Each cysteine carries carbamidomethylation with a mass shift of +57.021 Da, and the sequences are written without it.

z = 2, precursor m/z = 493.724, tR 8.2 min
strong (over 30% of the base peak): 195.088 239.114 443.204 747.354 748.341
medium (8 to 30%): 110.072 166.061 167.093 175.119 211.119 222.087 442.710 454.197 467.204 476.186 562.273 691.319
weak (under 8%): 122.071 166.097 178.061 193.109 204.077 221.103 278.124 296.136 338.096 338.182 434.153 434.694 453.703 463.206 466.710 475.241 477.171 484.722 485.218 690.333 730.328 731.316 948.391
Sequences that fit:
#1 THGQ[+0.9840]SHYR | 99%
Formula: C41H59N15O14
Intensity explained: 66%
Backbone bonds with an ion: 7 of 7
Protein's organism: Homo sapiens
Assignments: 748.34 is y6 | 239.11 is b2 | 443.20 is y7(2+) | 195.09 is internal HG | 167.09 is internal HG-CO | 562.27 is y4 | 110.07 is imm. H | 175.12 is y1 | 211.12 is a2 | 691.32 is y5 | 730.33 is y6-H2O | 731.32 is y6-NH3 | 296.14 is b3 | 484.72 is precursor-H2O(2+) | 221.10 is b2-H2O | 338.18 is y2 | 475.24 is y3 | 485.22 is precursor-NH3(2+) | 278.12 is b3-H2O

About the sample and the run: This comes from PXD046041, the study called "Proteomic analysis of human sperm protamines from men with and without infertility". Source organism: Homo sapiens. Conditions of this sample: material: sperm; extract: acid-extracted protamines, gel bands of protamine 1 and 2. The proteins were cleaved with trypsin. The spectra were recorded on Orbitrap Fusion Lumos.